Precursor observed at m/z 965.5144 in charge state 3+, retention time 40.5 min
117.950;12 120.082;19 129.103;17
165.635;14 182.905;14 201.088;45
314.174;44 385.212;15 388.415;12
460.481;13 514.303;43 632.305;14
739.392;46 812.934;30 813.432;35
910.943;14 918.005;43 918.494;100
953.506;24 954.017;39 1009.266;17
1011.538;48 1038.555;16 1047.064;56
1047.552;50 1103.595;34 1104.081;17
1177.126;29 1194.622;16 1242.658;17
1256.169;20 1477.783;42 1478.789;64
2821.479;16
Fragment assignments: y4 at 514.303 | y11 at 1194.622 | y14 at 1477.783 | y14++ at 739.392 | y15++ at 812.934 | y17++ at 918.005 | y18++ at 953.506 | b2 at 201.088 | b3 at 314.174 | b4 at 385.212 | immonium F at 120.082 | y15++ iso1 at 813.432 | y14 iso1 at 1478.789
Match: AELAGTFLADAPIFPVSSHTGQGLPELR - 90%
Bond coverage: 9 of 27; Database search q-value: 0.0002; From protein: Selenocysteine-specific elongation factor (selB, A0A4P6HKE7); Protein positions: 133-160

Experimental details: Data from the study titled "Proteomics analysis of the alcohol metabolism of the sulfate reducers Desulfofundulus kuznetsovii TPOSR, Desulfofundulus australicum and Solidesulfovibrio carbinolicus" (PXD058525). Sample conditions: material: cells; genotype: wild type; treatment: electron donor: ethanol; dose: 20 mM; medium: sulfate basal medium with cobalt and vitamin B12; time: mid-exponential phase. Peptides were produced with trypsin as the protease. These are HCD spectra acquired on Orbitrap Exploris 480.